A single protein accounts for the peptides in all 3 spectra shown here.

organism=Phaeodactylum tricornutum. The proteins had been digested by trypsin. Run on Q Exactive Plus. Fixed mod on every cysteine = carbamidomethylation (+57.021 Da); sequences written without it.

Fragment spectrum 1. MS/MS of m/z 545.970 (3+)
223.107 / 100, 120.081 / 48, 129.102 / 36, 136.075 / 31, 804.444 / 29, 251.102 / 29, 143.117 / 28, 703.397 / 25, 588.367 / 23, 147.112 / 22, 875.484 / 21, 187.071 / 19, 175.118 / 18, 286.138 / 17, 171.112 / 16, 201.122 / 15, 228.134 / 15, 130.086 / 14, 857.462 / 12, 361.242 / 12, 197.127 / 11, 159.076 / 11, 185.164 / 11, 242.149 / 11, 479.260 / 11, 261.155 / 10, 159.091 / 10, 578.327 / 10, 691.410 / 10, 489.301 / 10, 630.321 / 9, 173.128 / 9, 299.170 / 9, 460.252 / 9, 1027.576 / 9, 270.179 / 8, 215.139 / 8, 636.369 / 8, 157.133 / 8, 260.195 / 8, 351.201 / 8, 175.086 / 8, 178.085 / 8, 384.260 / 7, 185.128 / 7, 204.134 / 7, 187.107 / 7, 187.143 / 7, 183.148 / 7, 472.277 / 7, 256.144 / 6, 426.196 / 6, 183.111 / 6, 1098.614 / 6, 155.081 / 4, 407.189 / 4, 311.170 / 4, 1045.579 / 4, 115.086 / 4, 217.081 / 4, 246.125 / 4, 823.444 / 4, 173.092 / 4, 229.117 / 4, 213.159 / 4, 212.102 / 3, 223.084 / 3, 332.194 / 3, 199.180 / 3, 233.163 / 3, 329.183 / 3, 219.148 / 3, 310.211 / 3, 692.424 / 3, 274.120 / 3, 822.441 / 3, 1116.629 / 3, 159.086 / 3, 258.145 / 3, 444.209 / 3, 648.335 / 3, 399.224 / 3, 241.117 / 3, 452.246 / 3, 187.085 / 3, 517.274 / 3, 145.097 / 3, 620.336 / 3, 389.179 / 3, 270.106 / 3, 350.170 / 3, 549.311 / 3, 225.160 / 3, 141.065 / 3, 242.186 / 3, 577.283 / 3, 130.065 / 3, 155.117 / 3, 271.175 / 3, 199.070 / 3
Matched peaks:
| m/z | ion |
|---|---|
| 147.112 | y1 +K |
| 260.195 | y2 +L |
| 361.242 | y3 +T |
| 489.301 | y4 +Q |
| 588.367 | y5 +V |
| 703.397 | y6 +D |
| 804.444 | y7 +T |
| 875.484 | y8 +A |
| 1045.579 | y10 +GL |
| 1116.629 | y11 +A |
| 251.102 | b2 +SY |
| 350.170 | b3 +V |
| 407.189 | b4 +G |
| 648.335 | b7 +LAG |
| 129.102 | y1-H2O |
| 130.086 | y1-NH3 |
| 242.186 | y2-H2O |
| 472.277 | y4-NH3 |
| 857.462 | y8-H2O |
| 1027.576 | y10-H2O |
| 1098.614 | y11-H2O |
| 389.179 | b4-H2O |
| 630.321 | b7-H2O |
| 223.107 | a2 |
| 620.336 | a7 |
| 143.117 | int(GL-CO) |
| 145.097 | int(AT-CO) |
| 155.081 | int(AT-H2O) |
| 157.133 | int(LA-CO) |
| 171.112 | int(GL) |
| 173.092 | int(AT) |
| 185.128 | int(LA) |
| 187.143 | int(TL-CO) |
| 197.127 | int(TL-H2O) |
| 199.070 | int(TD-H2O) |
| 215.139 | int(TL) |
| 217.081 | int(TD) |
| 228.134 | int(VQ) |
| 242.149 | int(GLA) |
| 270.179 | int(VGL) |
| 299.170 | int(GLAG) |
| 311.170 | int(VQT-H2O) |
| 329.183 | int(VQT) |
| 444.209 | int(TDVQ) |
| 136.075 | imm(Y) |
Rank 1: SYVGLAGLATDVQTLK (secure, 99%)

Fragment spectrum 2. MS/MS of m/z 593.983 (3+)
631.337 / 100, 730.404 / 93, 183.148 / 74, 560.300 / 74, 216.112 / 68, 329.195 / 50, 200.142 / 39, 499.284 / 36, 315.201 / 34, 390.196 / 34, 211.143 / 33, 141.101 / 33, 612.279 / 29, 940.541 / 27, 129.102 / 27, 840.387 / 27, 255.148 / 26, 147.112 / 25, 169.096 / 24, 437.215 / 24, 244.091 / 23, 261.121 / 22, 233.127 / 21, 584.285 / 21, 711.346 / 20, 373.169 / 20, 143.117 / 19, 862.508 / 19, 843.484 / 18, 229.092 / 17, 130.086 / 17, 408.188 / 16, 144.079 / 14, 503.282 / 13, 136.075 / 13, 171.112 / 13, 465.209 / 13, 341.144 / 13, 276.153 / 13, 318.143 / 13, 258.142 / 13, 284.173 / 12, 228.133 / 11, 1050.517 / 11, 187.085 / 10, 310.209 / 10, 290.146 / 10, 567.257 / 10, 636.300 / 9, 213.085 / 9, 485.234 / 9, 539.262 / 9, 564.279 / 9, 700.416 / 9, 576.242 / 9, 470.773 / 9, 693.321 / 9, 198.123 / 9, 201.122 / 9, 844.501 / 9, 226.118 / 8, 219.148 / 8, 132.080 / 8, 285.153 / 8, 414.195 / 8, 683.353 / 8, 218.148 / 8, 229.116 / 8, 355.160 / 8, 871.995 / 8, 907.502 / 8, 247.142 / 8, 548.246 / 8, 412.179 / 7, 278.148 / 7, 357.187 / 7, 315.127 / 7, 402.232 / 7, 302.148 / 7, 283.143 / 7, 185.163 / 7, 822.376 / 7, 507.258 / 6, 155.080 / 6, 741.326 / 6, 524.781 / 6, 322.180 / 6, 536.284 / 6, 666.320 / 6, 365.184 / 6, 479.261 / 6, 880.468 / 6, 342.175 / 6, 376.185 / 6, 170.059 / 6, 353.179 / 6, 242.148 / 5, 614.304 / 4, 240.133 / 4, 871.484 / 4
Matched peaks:
| m/z | ion |
|---|---|
| 147.112 | y1 +K |
| 276.153 | y2 +E |
| 390.196 | y3 +N |
| 503.282 | y4 +L |
| 560.300 | y5 +G |
| 631.337 | y6 +A |
| 730.404 | y7 +V |
| 843.484 | y8 +I |
| 940.541 | y9 +P |
| 470.773 | y9^2+ |
| 302.148 | b3 +FGP |
| 465.209 | b4 +Y |
| 612.279 | b5 +F |
| 711.346 | b6 +V |
| 840.387 | b7 +E |
| 1050.517 | b9 +PI |
| 129.102 | y1-H2O |
| 130.086 | y1-NH3 |
| 258.142 | y2-H2O |
| 373.169 | y3-NH3 |
| 187.085 | b2-H2O |
| 822.376 | b7-H2O |
| 437.215 | a4 |
| 584.285 | a5 |
| 683.353 | a6 |
| 228.133 | int(VAG) |
| 242.148 | int(AGL) |
| 285.153 | int(GLN) |
| 310.209 | int(PIV) |
| 318.143 | int(GPY) |
| 376.185 | int(FVE) |
| 408.188 | int(PYF) |
| 414.195 | int(GLNE) |
| 507.258 | int(PYFV) |
| 636.300 | int(PYFVE) |
| 136.075 | imm(Y) |
Rank 1: FGPYFVEPIVAGLNEK (secure, 99%)

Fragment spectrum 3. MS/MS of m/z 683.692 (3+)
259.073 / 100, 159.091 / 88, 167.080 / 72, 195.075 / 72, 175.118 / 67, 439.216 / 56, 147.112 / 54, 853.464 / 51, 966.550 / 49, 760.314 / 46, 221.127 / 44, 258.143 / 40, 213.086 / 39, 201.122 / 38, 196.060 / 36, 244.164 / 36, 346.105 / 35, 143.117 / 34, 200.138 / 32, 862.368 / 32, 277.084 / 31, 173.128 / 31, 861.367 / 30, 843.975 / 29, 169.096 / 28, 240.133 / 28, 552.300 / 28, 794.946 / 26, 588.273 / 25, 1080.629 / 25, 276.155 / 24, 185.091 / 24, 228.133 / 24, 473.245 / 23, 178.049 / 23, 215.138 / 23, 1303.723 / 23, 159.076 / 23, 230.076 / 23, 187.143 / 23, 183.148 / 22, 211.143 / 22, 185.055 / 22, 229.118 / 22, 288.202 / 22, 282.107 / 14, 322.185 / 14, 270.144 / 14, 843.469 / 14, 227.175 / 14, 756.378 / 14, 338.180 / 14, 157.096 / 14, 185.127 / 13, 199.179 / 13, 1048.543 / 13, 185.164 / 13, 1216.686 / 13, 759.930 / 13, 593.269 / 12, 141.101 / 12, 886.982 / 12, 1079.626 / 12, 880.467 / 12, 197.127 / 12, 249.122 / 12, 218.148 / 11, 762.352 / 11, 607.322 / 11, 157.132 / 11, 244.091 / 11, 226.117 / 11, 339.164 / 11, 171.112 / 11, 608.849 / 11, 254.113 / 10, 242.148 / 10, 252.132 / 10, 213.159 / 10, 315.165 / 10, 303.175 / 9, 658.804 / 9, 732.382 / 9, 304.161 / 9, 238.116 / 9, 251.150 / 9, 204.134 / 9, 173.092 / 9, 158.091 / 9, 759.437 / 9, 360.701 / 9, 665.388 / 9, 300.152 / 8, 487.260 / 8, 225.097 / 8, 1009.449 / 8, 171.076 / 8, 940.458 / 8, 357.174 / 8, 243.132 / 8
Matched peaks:
| m/z | ion |
|---|---|
| 147.112 | y1 +K |
| 276.155 | y2 +E |
| 439.216 | y3 +Y |
| 552.300 | y4 +L |
| 665.388 | y5 +L |
| 853.464 | y7 +ST |
| 966.550 | y8 +L |
| 1079.626 | y9 +L |
| 1216.686 | y10 +H |
| 608.849 | y10^2+ |
| 1303.723 | y11 +S |
| 759.437 | y13^2+ +TL |
| 794.946 | y14^2+ +A |
| 843.469 | y15^2+ +P |
| 886.982 | y16^2+ +S |
| 277.084 | b2 +EM(ox) |
| 258.143 | y2-H2O |
| 213.086 | b2-CH4SO |
| 259.073 | b2-H2O |
| 346.105 | b3-H2O |
| 252.132 | int(PAT-H2O) |
| 270.144 | int(PAT) |
| 338.180 | int(LSH) |
| 357.174 | int(SPAT) |
Rank 1: EM(ox)SPATLSHLLSTLLYEK (secure, 99%)

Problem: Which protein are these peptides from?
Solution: Proteasome subunit beta (PHATRDRAFT_30003, B7G8Z3).

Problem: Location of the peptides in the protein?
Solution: SYVGLAGLATDVQTLK (49-64), EMSPATLSHLLSTLLYEK (81-98), FGPYFVEPIVAGLNEK (100-115).

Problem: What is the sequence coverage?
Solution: Together they cover 50 out of 204 residues (25%).